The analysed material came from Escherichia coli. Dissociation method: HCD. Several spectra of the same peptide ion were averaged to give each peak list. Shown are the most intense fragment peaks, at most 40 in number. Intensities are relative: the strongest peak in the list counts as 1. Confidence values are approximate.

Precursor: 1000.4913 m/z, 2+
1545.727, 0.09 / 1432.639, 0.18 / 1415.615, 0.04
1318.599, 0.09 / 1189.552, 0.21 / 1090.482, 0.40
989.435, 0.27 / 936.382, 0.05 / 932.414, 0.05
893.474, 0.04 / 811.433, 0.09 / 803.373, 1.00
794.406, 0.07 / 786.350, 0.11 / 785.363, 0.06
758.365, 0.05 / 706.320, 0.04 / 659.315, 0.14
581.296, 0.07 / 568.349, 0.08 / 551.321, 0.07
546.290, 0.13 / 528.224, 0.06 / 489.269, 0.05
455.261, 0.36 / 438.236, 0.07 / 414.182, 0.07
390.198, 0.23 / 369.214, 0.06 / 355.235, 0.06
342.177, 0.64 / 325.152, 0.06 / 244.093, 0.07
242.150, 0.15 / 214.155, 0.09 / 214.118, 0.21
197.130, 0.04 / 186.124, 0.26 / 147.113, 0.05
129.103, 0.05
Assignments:
- y1-H2O, 129.10
- y1, 147.11
- a2, 186.12
- b2, 214.12
- internal QL-CO, 214.16
- internal QL, 242.15
- internal NE, 244.09
- b3-NH3, 325.15
- b3, 342.18
- internal QLL, 355.24
- y3, 390.20
- internal PC(cam)GV, 414.18
- b4-NH3, 438.24
- b4, 455.26
- y4, 489.27
- internal PC(cam)GVN, 528.22
- y5, 546.29
- b5-NH3, 551.32
- b5, 568.35
- y6, 706.32
- y7-H2O, 785.36
- y7-NH3, 786.35
- b7-NH3, 794.41
- y7, 803.37
- b7, 811.43
- b8-NH3, 893.47
- y8, 932.41
- y9, 989.44
- y10, 1090.48
- y11, 1189.55
- y12, 1318.60
- y13-NH3, 1415.62
- y13, 1432.64
- y14, 1545.73
Ranking: {"NVQLLNEVTGEPC(cam)GVNEK": "confident, 99%"}
Mods: carbamidomethylation on C13 | Chemical formula: C83H138N24O31S | Monoisotopic mass: 1998.9681 Da | Protein: Propionate--CoA ligase (prpE, P77495) | Position in protein: 420-437 | Organism: Escherichia coli | Order not fixed by the main ion series: N1-V2, N16-E17